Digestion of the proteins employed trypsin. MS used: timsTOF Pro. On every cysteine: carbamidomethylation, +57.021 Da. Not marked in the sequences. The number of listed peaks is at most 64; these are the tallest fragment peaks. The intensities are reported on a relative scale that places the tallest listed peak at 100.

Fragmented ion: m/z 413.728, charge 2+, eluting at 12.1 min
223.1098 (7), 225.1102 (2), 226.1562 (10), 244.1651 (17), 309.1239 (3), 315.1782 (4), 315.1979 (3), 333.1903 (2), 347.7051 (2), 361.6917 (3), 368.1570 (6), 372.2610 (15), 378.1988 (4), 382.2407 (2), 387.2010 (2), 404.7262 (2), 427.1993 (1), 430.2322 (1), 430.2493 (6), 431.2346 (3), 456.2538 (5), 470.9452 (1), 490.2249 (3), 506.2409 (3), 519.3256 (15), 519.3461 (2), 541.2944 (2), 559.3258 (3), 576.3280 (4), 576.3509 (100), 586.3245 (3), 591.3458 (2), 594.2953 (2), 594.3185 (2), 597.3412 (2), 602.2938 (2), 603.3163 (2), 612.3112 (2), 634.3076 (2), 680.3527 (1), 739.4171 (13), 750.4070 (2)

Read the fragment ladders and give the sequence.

The 2+ precursor ion, m/z 413.728, has neutral mass 825.441 Da.

Series: y; read from: C-terminus; start: water plus a proton (19.018):
y2 244.1651: +225.1473 = a gap (could be K + P, in either order)
y3 372.2610: +128.0959 = K
y4 519.3256: +147.0646 = F
y5 576.3509: +57.0253 = G
y6 739.4171: +163.0662 = Y
Interval from the last y ion to the full peptide (MH+): 87.03 = S

What the steps support is SYGFK{225.1473}; they leave the rest open.

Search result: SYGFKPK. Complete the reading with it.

225.1473 Da is PK, whose residues add up to 225.148.
The peptide's calculated mass is 825.438 Da.

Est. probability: 99%
Peak identities:
223.1098 → a2
226.1562 → y2-H2O
244.1651 → y2
333.1903 → internal GFK
361.6917 → y6-NH3++
372.2610 → y3
404.7262 → parent-H2O++
519.3256 → y4
559.3258 → y5-NH3
576.3509 → y5
680.3527 → b6
739.4171 → y6